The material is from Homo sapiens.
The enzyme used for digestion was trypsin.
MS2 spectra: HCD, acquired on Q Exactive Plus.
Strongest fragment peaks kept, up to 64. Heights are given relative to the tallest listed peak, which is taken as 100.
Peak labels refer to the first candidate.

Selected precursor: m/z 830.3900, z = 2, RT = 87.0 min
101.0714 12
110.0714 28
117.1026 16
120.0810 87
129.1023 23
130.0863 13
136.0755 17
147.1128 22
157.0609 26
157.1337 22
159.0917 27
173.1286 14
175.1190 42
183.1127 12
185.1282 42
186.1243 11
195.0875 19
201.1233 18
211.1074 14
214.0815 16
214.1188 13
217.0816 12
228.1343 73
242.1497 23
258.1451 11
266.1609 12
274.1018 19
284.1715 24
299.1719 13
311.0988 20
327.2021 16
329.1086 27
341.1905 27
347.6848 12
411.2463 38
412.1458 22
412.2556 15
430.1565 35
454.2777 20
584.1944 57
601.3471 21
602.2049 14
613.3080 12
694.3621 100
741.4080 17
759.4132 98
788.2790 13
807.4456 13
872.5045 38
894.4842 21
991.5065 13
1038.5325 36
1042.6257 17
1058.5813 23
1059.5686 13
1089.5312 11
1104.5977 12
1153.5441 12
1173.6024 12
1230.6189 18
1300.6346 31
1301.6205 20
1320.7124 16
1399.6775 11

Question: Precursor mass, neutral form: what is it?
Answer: 1658.765 Da, where the mass equals 2 times (m/z − 1.00728).

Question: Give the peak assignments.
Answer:
ion	m/z
y1	147.11
y2	284.17
y3	341.19
y4	454.28
y5	601.35
y7	759.41
y8	872.50
y9	1058.58
y10	1173.60
y11	1230.62
b1	157.06
b2	214.08
b3	329.11
b4	430.16
b6	602.20
b7	788.28
y1-H2O	129.10
y1-NH3	130.09
y2-H2O	266.16
y7-H2O	741.41
b3-H2O	311.10
b4-H2O	412.15
b6-H2O	584.19
internal-GH	195.09
internal-DT	217.08
internal-GDT	274.10
imm(Q)	101.07
imm(H)	110.07
imm(F)	120.08
imm(W)	159.09

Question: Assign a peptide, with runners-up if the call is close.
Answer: [Formyl]-QGDTGDWIGTFLGHK (good, 90%)

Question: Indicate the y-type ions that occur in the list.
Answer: y1, y2, y3, y4, y5, y7, y8, y9, y10 and y11.

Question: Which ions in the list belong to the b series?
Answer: b1, b2, b3, b4, b6 and b7.

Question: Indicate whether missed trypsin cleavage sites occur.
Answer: It has none.

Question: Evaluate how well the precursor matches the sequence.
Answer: Taking 830.3917 as the calculated m/z, the error equals -2.1 ppm.